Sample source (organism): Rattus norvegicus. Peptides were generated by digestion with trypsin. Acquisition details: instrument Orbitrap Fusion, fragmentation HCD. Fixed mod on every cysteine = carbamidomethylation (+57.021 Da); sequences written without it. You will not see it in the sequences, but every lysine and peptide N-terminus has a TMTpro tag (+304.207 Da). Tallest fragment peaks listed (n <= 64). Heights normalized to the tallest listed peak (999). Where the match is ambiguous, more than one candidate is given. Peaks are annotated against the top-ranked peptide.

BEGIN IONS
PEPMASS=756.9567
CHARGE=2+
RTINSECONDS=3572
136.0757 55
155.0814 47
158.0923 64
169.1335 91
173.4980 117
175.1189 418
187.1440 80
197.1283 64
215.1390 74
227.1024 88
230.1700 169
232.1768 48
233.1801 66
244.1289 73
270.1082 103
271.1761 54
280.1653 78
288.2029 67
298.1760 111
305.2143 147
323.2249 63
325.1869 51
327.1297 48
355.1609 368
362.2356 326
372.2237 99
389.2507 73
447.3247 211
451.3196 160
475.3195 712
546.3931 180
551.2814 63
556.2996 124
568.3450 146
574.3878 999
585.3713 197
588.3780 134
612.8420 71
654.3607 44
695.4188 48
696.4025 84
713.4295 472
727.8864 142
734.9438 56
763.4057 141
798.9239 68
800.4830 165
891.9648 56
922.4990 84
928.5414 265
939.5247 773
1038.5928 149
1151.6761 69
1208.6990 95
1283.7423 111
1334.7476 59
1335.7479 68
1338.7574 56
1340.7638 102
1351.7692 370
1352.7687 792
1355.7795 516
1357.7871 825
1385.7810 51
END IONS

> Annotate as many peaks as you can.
[(574.3878, "b3"), (939.5247, "y8"), (475.3195, "b2"), (713.4295, "y6"), (175.1189, "y1"), (355.1609, "int(PEQ)"), (362.2356, "b1"), (928.5414, "b6"), (447.3247, "a2"), (585.3713, "y5"), (546.3931, "a3"), (800.4830, "b5"), (1038.5928, "y9"), (305.2143, "cleaved tag"), (568.3450, "y5-NH3"), (298.1760, "int(PVT)"), (372.2237, "y3-NH3"), (169.1335, "int(VP-CO)"), (227.1024, "int(PE)"), (696.4025, "y6-NH3"), (922.4990, "y8-NH3"), (187.1440, "int(TL-CO)"), (280.1653, "int(PVT-H2O)"), (215.1390, "int(TL)"), (389.2507, "y3"), (1151.6761, "y10"), (288.2029, "y2"), (158.0923, "y1-NH3"), (197.1283, "int(VP)"), (551.2814, "int(PEQPV)"), (271.1761, "y2-NH3"), (325.1869, "int(QPV)"), (695.4188, "y6-H2O")]

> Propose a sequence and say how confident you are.
GLVPEQPVTLR (99%)

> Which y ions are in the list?
y1, y2, y3, y5, y6, y8, y9 and y10.

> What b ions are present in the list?
b1, b2, b3, b5 and b6.

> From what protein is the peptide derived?
Acyl-coenzyme A thioesterase 1 (Acot1, O88267), residues 25 to 35.